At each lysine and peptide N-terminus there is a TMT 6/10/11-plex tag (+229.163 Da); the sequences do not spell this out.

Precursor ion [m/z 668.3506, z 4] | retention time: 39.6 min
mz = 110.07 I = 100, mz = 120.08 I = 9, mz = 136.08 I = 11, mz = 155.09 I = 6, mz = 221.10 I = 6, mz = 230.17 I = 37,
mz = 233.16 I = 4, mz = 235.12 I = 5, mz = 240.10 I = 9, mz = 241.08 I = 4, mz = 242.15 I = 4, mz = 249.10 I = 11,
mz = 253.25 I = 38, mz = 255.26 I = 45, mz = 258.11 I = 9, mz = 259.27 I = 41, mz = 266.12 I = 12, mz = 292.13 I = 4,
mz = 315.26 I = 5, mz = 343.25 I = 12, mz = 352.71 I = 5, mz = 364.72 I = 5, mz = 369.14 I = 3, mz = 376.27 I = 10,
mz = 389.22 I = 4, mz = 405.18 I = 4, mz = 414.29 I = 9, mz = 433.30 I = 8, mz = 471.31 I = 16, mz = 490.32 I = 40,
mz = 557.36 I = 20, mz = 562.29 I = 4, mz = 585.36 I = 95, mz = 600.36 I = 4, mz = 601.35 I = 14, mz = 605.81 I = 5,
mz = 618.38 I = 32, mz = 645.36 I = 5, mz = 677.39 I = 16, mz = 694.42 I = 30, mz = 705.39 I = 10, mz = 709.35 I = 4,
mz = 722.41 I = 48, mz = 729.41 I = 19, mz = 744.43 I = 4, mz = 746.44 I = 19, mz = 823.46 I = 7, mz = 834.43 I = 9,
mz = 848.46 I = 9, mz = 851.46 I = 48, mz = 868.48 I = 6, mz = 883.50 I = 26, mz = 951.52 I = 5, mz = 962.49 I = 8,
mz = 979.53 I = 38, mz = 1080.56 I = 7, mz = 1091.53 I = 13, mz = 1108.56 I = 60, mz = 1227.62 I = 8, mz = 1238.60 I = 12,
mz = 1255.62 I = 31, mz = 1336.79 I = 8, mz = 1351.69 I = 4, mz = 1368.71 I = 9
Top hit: LAGNHEQEFLQYQHQQGGK
Assignment confidence: very strong
PTMs: only the fixed ones
Formula: C112[13C]8H182N32[15N]2O35
Calculated monoisotopic mass: 2669.3716 Da
Error: +0.6 ppm
Explained intensity: 75%
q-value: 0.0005
Neutral mass: 2669.373 Da
Termini: one end was not made by the enzyme
Residues whose order the peaks leave open: Q7-E8, Q11-Q13
Matched peaks:
- 110.07: imm. H
- 120.08: imm. F
- 136.08: imm. Y
- 230.17: intact tag
- 240.10: int EQ-H2O
- 242.15: int LQ
- 258.11: int EQ
- 266.12: int QH
- 292.13: int QY
- 315.26: a1+
- 343.25: b1+
- 352.71: b5-H2O++
- 376.27: y1+
- 389.22: int FLQ
- 405.18: int QEF
- 414.29: b2+
- 433.30: y2+
- 471.31: b3+
- 490.32: y3+
- 557.36: a4+
- 585.36: b4+
- 600.36: y4-H2O+
- 601.35: y4-NH3+
- 618.38: y4+
- 694.42: a5+
- 705.39: b5-NH3+
- 722.41: b5+
- 729.41: y5-NH3+
- 746.44: y5+
- 823.46: a6+
- 834.43: b6-NH3+
- 851.46: b6+
- 883.50: y6+
- 962.49: b7-NH3+
- 1080.56: a8+
- 1091.53: b8-NH3+
- 1108.56: b8+
- 1238.60: b9-NH3+
- 1255.62: b9+
- 1351.69: b10-NH3+
- 1368.71: b10+

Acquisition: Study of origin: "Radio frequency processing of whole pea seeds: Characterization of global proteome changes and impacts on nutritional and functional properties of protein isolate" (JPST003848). Organism of origin: Lathyrus oleraceus subsp. oleraceus. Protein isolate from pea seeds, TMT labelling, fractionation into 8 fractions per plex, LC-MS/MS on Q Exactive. Sample conditions: material: seed protein isolate. Peptides were generated by digestion with trypsin. Acquired on Q Exactive.